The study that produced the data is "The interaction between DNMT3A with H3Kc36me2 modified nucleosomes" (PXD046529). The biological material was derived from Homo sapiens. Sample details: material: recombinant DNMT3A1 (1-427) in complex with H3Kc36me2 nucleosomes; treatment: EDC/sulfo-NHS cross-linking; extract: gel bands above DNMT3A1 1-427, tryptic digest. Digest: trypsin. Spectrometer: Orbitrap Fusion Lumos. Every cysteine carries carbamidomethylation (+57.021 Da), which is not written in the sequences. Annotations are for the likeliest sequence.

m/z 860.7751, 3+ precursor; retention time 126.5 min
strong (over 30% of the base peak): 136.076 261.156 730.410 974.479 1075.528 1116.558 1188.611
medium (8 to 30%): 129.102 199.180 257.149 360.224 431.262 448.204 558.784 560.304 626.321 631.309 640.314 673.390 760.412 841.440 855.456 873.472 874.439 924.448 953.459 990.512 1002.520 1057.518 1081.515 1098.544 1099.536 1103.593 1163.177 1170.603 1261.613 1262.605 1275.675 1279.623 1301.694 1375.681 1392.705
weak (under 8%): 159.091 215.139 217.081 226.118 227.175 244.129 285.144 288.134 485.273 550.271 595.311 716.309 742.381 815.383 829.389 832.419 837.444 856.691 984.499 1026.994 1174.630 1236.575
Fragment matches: 261.16 is y2, 360.22 is y3, 431.26 is y4, 560.30 is y5, 673.39 is y6, 730.41 is y7, 974.48 is y9, 1075.53 is y10, 1188.61 is y11, 1301.69 is y12, 984.50 is y17^2, 285.14 is b2, 873.47 is b7, 1002.52 is b8, 1116.56 is b9, 558.78 is b9^2, 1279.62 is b10, 640.31 is b10^2, 1392.71 is b11, 129.10 is y1-18, 244.13 is y2-17, 841.44 is y8-18, 1057.52 is y10-18, 1170.60 is y11-18, 595.31 is b5-18, 742.38 is b6-18, 855.46 is b7-18, 1098.54 is b9-18, 1099.54 is b9-17, 550.27 is b9-17^2, 1261.61 is b10-18, 1262.61 is b10-17, 631.31 is b10-18^2, 1375.68 is b11-17, 257.15 is a2, 199.18 is int. LL-28, 215.14 is int. LT, 217.08 is int. TD, 227.18 is int. LL, 136.08 is imm(Y)
Match: [+42.0106]-ELAKEFLENYLLTDEGLEAVNK
Match probability: 35%
Measured neutral mass: 2579.303 Da